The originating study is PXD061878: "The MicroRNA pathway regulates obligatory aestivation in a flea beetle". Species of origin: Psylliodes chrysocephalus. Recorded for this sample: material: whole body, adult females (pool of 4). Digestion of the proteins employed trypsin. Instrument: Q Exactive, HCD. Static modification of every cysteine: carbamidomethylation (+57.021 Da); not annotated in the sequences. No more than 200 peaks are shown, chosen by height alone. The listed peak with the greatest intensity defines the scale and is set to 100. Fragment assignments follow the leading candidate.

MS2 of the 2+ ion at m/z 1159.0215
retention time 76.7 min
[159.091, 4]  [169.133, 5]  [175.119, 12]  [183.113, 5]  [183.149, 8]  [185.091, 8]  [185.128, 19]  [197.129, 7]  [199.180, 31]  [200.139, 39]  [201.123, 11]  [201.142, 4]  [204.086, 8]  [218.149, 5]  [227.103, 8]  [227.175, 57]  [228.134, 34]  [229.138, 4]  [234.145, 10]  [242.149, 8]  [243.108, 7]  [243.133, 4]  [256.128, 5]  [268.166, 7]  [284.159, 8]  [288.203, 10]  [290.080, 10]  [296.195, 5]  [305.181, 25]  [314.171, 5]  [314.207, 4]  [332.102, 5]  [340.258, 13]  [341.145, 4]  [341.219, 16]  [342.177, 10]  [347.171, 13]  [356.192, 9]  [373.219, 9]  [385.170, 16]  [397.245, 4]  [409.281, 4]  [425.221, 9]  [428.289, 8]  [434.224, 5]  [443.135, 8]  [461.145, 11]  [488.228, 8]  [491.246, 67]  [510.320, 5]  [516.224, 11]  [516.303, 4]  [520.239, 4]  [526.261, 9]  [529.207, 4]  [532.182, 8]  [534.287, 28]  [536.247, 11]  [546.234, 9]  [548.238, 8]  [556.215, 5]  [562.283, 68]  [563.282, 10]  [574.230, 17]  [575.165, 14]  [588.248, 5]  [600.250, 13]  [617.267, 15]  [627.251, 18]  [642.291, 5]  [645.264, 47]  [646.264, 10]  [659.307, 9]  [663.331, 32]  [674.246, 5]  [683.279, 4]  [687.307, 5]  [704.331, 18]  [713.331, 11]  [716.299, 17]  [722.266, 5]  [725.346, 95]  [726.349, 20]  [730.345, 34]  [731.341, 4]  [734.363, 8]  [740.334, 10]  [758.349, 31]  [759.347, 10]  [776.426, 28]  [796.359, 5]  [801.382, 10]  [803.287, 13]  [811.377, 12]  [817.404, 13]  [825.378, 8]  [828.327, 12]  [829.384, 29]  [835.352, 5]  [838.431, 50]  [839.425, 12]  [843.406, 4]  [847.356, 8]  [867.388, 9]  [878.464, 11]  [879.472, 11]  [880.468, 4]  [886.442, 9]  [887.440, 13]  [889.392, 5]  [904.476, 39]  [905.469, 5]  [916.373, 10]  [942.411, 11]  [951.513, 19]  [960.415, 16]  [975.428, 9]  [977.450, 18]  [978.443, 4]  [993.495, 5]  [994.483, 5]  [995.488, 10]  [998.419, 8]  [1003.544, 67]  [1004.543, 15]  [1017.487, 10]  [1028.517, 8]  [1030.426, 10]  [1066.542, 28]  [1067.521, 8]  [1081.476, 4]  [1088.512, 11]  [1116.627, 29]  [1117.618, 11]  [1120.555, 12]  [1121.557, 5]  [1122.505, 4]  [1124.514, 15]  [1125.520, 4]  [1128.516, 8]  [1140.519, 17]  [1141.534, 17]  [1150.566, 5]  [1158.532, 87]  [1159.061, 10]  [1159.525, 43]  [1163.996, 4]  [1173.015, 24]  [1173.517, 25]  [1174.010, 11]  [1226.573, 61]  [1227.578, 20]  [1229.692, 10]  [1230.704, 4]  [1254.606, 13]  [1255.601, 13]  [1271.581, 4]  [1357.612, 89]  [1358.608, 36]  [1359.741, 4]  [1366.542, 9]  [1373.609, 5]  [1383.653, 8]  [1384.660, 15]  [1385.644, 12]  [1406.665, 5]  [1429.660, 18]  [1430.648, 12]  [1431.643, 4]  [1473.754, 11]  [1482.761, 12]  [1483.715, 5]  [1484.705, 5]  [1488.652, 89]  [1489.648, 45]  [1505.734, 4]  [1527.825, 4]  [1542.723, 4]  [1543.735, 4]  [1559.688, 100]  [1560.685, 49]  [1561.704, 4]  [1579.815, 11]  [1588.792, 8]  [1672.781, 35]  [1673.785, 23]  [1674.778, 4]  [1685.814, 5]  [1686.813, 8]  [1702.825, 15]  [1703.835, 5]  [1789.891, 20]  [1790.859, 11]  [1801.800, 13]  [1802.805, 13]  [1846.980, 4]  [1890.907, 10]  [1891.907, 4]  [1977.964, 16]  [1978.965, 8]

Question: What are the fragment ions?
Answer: 1559.69 y14, 725.35 y7, 1488.65 y13, 1357.61 y12, 562.28 y6, 491.25 y5, 1226.57 y11, 227.18 internal-II, 838.43 y8, 1560.69 y14 13C, 645.26 b7, 1489.65 y13 13C, 200.14 y2-H2O, 1358.61 y12 13C, 1672.78 y15, 228.13 internal-LGG, 199.18 internal-II-CO, 758.35 b8, 829.38 b9, 1066.54 y10, 305.18 y3, 1673.79 y15 13C, 726.35 y7 13C, 1227.58 y11 13C, 951.51 y9, 185.13 b2, 627.25 b7-H2O, 617.27 a7, 1801.80 y16, 1802.81 y16 13C, 811.38 b9-H2O, 201.12 y2-NH3, 516.22 b6, 942.41 b10-H2O, 759.35 b8 13C, 740.33 b8-H2O, 563.28 y6 13C, 290.08 internal-CE, 646.26 b7 13C, 356.19 b5, 242.15 b3, 488.23 a6, 218.15 y2, 434.22 y4, 332.10 internal-GGGC, 314.17 internal-ELA, 201.14 y2-H2O 13C, 243.13 internal-EL, 1674.78 y15 13C2, 229.14 internal-LGG 13C

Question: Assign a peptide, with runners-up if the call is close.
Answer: ALGGGCELAMMCDIIYAGESAK
How sure: secure
Other candidates: none close

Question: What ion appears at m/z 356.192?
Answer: For m/z 356.192, the assignment is b5: the first 5 residues (ALGGG), charge 1+.

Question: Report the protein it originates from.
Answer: Probable enoyl-CoA hydratase, mitochondrial (PSYICH_LOCUS2354, A0A9P0G7N4), residues 145 to 166.

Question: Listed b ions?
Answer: b2, b3, b5, b6, b7, b8 and b9.